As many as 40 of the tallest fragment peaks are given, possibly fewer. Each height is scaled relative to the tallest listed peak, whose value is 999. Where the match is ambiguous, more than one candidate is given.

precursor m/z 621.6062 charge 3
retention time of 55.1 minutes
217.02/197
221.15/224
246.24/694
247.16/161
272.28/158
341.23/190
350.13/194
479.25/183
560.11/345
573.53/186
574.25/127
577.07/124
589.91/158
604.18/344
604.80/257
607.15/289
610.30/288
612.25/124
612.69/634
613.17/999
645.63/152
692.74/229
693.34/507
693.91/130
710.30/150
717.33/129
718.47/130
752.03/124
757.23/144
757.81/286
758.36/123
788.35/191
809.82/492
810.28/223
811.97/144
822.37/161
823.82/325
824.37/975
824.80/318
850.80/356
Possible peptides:
1. YGEEC(+57.02)PASHQMLVDAR (firm)
Modifications: carbamidomethylation on C5 | Elemental formula: C77H119N23O27S2 | Calculated mass: 1861.8087 Da | Mass error: -6.4 ppm | Backbone bonds with an ion: 8 of 15 | Neutral mass: 1861.797 Da | Order not shown by the fragments: P6-M11, L12-V13, A15-R16
Assignments: 613.17 y(11)²⁺; 246.24 y(2); 809.82 b(14)²⁺; 850.80 y(15)²⁺; 692.74 y(12)²⁺; 221.15 b(2); 350.13 b(3); 573.53 y(5); 479.25 b(4); 752.03 b(13)²⁺

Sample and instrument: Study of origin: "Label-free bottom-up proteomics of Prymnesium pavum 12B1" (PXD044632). This one is from Prymnesium parvum. Sample conditions: strain: 12B1; material: lyophilized cell pellet; extract: tryptic peptides (urea/SDS lysate). Cleavage enzyme: trypsin. Fragmentation: CID; instrument: Orbitrap Fusion. Expect fragment mass errors of up to 0.5 m/z.